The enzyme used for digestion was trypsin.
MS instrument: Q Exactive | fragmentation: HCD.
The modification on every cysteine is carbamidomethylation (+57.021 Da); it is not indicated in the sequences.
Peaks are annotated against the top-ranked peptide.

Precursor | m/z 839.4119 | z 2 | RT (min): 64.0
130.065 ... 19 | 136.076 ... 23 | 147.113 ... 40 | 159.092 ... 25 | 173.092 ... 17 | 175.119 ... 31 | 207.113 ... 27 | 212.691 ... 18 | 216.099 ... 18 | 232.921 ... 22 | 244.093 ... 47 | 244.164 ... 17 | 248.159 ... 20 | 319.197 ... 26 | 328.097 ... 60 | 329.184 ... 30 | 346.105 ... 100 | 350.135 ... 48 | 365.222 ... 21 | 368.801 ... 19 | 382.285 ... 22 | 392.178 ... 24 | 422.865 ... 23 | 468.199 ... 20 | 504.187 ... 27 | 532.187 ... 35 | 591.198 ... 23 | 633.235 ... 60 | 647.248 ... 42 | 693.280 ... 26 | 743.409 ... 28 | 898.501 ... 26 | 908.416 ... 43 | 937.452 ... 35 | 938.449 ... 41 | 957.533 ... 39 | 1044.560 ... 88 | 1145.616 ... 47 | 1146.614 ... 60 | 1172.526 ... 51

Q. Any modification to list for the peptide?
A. Modifications to report: none.

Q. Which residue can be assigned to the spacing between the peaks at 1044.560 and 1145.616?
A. gap=101.056; residue=threonine (T); residue mass=101.048

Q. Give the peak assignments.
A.
| m/z | ion |
|---|---|
| 147.11 | y(1) |
| 159.09 | imm(W) |
| 216.10 | b(2) |
| 248.16 | y(2) |
| 319.20 | y(3) |
| 743.41 | y(7) |
| 957.53 | y(9) |
| 1044.56 | y(10) |
| 1145.62 | y(11) |
| 1146.61 | y(11) iso1 |

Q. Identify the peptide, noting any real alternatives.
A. QSMWTSTISSHLATK
Confidence: high

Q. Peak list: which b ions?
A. b2.

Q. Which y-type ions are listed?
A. y1, y2, y3, y7, y9, y10 and y11.

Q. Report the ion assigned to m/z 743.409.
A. m/z 743.409 is labelled y(7), which refers to the last 7 residues (SSHLATK), charge 1+.

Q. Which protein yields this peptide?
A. Dihydropteridine reductase (Qdpr, Q8BVI4), residues 107 to 121.